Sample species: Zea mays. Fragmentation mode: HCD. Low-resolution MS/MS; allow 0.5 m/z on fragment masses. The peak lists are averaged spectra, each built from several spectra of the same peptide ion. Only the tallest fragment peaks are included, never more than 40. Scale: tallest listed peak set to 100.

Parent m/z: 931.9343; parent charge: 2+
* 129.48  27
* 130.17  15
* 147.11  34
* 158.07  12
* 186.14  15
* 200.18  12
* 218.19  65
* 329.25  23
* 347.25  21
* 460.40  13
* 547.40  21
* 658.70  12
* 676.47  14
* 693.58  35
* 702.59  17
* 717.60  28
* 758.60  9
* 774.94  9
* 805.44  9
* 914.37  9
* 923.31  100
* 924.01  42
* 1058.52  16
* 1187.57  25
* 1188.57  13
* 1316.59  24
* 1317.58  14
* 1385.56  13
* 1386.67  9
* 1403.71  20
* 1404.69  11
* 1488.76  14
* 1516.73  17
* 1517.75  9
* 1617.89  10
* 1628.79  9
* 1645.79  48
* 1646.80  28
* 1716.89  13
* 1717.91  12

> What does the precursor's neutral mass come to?
A neutral mass of 1861.854 Da follows from (m/z − 1.00728) × 2.

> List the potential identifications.
NAEDEERTLEESLEAK (99%)

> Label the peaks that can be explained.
[(147.11, "y1"), (218.19, "y2"), (347.25, "y3"), (460.40, "y4"), (547.40, "y5"), (676.47, "y6"), (805.44, "y7"), (717.60, "y12++"), (774.94, "y13++"), (186.14, "b2"), (1058.52, "b9"), (1187.57, "b10"), (1316.59, "b11"), (1403.71, "b12"), (702.59, "b12++"), (1516.73, "b13"), (1645.79, "b14"), (1716.89, "b15"), (130.17, "y1-NH3"), (200.18, "y2-H2O"), (329.25, "y3-H2O"), (1385.56, "b12-H2O"), (693.58, "b12-H2O++"), (1628.79, "b14-NH3"), (158.07, "a2"), (1488.76, "a13"), (923.31, "prec-H2O++"), (1188.57, "b10 isotope"), (1317.58, "b11 isotope"), (1386.67, "b12-H2O isotope"), (1404.69, "b12 isotope"), (1517.75, "b13 isotope"), (1646.80, "b14 isotope"), (1717.91, "b15 isotope")]

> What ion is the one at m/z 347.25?
m/z 347.25 represents y3, namely the last 3 residues (EAK), charge 1+.

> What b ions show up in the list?
b2, b9, b10, b11, b12, b13, b14 and b15.